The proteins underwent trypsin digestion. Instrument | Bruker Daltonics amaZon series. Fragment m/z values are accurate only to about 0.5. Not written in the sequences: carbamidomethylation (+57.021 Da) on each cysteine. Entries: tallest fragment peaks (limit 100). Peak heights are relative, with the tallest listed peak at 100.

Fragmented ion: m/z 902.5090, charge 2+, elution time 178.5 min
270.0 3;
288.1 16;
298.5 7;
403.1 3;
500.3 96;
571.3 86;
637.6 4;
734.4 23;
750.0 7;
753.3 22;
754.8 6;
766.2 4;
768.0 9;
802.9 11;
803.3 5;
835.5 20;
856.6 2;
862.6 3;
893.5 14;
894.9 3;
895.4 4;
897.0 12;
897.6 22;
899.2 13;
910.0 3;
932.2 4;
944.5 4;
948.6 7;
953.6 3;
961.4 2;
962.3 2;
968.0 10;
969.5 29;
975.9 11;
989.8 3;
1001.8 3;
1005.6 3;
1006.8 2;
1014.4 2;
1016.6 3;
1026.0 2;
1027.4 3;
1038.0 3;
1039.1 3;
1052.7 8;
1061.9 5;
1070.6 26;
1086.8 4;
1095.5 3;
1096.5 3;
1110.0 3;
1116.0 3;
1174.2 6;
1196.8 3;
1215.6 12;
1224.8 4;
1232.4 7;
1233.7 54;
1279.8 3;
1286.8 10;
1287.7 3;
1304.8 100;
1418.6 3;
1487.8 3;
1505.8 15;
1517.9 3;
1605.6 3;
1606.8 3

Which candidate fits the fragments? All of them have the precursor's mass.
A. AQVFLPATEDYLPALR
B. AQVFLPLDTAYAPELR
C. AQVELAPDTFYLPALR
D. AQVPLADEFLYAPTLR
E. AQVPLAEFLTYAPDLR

E.

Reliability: 0.99
Ion assignments: 288.1 [y2+], 403.1 [y3+], 500.3 [y4+], 571.3 [y5+], 734.4 [y6+], 753.3 [y13++], 802.9 [y14++], 835.5 [y7+], 856.6 [b8+], 893.5 [p-H2O++], 948.6 [y8+], 969.5 [b9+], 1052.7 [b10-H2O+], 1070.6 [b10+], 1095.5 [y9+], 1215.6 [b11-H2O+], 1224.8 [y10+], 1233.7 [b11+], 1286.8 [b12-H2O+], 1304.8 [b12+], 1487.8 [y13-H2O+], 1505.8 [y13+]